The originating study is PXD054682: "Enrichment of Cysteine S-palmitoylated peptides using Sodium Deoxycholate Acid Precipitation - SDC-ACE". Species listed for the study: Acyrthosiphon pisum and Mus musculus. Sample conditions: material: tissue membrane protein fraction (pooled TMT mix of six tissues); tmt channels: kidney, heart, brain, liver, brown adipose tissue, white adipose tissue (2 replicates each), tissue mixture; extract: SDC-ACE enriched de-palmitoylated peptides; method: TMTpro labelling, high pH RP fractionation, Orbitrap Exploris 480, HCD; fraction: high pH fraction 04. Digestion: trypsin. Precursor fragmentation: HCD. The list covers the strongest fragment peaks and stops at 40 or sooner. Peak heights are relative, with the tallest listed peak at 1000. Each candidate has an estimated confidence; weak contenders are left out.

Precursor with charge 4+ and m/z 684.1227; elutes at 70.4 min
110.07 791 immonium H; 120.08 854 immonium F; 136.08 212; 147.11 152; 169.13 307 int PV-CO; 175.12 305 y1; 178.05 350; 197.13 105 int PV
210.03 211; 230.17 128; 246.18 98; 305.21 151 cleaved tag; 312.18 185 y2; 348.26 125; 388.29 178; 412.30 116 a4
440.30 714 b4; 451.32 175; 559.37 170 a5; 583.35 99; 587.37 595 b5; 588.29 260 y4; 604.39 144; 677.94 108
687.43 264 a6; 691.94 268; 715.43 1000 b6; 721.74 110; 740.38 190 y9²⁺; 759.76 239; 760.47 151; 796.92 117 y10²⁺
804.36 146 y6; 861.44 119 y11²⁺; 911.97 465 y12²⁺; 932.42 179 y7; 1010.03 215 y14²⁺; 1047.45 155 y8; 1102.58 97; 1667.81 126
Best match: RALVFQPVTELK(+304.21)DQTDFEHR
Estimated confidence: 99%
Chemical formula: C116[13C]7H194N32[15N]2O36 | Error: +1.7 ppm | Explained intensity: 71% | Bonds covered: 13 of 19 | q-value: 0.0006 | Protein match: ATP-dependent 6-phosphofructokinase, muscle type (Pfkm, P47857) | Residues: 716-735 | Protein's organism: Mus musculus | Observed mass: 2732.462 Da | Order taken from the database: R1-V4, P7-V8, T15-D16, F17-E18